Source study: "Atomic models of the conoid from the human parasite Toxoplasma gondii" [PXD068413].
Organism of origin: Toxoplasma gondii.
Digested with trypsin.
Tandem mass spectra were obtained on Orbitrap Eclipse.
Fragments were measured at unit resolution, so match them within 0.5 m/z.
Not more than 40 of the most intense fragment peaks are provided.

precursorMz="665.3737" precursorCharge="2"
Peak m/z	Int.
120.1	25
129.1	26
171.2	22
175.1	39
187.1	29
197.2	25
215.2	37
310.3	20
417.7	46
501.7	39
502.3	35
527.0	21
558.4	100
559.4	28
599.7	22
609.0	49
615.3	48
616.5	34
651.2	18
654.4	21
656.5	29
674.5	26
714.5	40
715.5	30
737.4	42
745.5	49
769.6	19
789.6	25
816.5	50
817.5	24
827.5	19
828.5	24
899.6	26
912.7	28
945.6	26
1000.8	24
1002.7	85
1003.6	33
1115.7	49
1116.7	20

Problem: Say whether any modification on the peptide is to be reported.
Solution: Negative.

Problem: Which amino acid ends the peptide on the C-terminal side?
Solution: Arginine (R)

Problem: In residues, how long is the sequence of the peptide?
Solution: 12 amino acid residues.

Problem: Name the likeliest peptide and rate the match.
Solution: LTLGEAAEEIKR
Assignment confidence: 0.99

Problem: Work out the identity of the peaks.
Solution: y1 at 175.1, a2 at 187.1, b2-H2O at 197.2, b2 at 215.2, b3-H2O at 310.3, y9++ at 501.7, y10++ at 558.4, y11++ at 609.0, y5 at 674.5, y6 at 745.5, y7 at 816.5, y7 iso1 at 817.5, y8 at 945.6, y9 at 1002.7, y9 iso1 at 1003.6, y10 at 1115.7, y10 iso1 at 1116.7

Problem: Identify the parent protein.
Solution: Uncharacterized protein (TGME49_274160, S8F5F5), residues 25 to 36.

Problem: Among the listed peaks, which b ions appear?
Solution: b2.

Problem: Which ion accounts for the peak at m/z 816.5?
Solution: m/z 816.5 is y7: the last 7 residues (AAEEIKR), charge 1+.